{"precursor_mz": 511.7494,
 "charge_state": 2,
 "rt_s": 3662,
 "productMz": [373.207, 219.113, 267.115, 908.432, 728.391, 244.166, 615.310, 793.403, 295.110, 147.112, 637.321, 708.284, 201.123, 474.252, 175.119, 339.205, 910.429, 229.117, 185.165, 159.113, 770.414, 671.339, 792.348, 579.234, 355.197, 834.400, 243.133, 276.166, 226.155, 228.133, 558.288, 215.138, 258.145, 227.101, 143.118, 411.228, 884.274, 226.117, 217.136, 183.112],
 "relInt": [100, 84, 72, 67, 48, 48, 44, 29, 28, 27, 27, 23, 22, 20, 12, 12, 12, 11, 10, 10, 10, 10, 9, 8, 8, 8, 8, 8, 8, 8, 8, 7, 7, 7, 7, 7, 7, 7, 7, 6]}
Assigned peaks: {"y1": 147.112, "y2": 244.166, "y3": 373.207, "y6": 558.288, "y7": 615.310, "y8": 728.391, "b2": 295.110, "y2-H2O": 226.155, "y3-H2O": 355.197, "a2": 267.115, "EP internal": 227.101, "LGG internal": 228.133}
Proposed peptide: YMLGGGAEPK
Conf.: strong
Mods: none; Chemical formula: C45H71N11O14S; Monoisotopic mass: 1021.4903 Da; Precursor mass error: -5.9 ppm; Backbone bonds with an ion: 6 of 9; From protein: Citrate synthase (B9G79_15575, A0A1Z3NBN3); Cleavage: one end was not made by the enzyme; Residues whose order the peaks leave open: Y1-M2, G5-A7

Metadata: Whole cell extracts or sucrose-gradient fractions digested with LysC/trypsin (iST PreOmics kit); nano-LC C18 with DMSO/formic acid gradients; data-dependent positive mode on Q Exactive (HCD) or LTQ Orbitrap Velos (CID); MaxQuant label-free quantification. Experimental condition: organism: Bdellovibrio bacteriovorus; material: cells; extract: whole cell extract; method: Q Exactive, HCD, 120 min gradient. Cleaved with trypsin. The experiment used HCD for fragmentation.